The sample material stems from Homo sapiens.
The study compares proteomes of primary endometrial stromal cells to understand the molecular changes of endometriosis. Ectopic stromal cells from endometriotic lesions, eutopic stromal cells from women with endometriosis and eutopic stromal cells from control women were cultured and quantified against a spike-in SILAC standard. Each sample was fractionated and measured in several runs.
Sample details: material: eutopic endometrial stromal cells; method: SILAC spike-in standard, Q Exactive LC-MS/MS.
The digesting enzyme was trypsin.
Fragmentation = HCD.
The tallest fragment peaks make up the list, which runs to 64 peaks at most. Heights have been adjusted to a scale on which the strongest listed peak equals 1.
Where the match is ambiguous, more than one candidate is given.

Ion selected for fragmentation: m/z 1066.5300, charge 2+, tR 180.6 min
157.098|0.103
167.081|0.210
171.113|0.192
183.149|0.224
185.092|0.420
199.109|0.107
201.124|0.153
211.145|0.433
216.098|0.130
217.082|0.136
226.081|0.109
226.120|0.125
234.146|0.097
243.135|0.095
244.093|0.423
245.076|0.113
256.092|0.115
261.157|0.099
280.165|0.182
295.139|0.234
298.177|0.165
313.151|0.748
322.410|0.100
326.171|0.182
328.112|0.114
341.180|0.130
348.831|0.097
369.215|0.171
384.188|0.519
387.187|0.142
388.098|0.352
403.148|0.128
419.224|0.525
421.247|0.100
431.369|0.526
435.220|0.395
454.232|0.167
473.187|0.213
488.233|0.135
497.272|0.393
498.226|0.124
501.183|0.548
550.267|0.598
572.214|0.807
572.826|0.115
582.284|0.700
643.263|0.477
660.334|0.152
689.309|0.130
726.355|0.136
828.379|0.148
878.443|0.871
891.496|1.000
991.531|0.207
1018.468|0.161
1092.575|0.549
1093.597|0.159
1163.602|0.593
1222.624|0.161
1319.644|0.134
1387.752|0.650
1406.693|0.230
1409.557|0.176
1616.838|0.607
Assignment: LGTDQ[Deamidated]PLDQATISLQMGTNK
Est. probability: 90%
Could also be: LGTDQPLDQATISLQMGTNK as its M+1 isotope (prob. 5%)
A deamidated peptide is hard to tell from a heavier isotope of the unmodified one.
Mods: deamidation on Q5; Calculated monoisotopic mass: 2131.0467 Da; Intensity explained: 28%
Annotation (first sequence):
878.443	y8
1616.838	y15
550.267	y5
1163.602	y11
1092.575	y10
419.224	y4
1406.693	y13
991.531	y9
171.113	b2
326.171	internal PLD
454.232	internal PLDQ
387.187	b4
403.148	internal GTDQ[Deamidated]
498.226	b5-H2O
261.157	y2